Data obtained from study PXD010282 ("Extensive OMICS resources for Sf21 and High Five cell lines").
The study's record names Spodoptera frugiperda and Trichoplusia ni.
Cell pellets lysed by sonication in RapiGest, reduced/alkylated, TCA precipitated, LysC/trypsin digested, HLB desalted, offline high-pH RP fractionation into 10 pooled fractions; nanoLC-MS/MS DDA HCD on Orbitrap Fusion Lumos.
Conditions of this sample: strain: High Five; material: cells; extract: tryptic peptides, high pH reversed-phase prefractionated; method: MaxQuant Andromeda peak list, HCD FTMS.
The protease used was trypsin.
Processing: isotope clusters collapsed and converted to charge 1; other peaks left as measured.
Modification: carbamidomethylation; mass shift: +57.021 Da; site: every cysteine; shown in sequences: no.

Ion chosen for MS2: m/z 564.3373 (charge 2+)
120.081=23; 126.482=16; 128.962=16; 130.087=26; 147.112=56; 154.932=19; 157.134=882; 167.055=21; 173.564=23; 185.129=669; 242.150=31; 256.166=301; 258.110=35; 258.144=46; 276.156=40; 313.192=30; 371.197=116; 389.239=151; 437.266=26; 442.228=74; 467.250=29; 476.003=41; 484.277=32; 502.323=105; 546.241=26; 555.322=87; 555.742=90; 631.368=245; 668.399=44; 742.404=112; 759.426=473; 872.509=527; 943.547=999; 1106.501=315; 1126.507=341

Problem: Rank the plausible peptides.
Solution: {"ALALQELIEK": "99%"}

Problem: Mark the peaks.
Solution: y1 (147.112); y2 (276.156); y3 (389.239); y4 (502.323); y5 (631.368); y6 (759.426); y7 (872.509); y8 (943.547); b2 (185.129); b3 (256.166); y1-NH3 (130.087); y2-H2O (258.144); y6-NH3 (742.404); a2 (157.134); int(LQ) (242.150); int(QE) (258.110); int(ALQE) (442.228); int(LQEL) (484.277)

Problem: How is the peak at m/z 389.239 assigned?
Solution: The ion at m/z 389.239 is y3, corresponding to the last 3 residues (IEK), charge 1+.

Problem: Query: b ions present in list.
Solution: b2 and b3.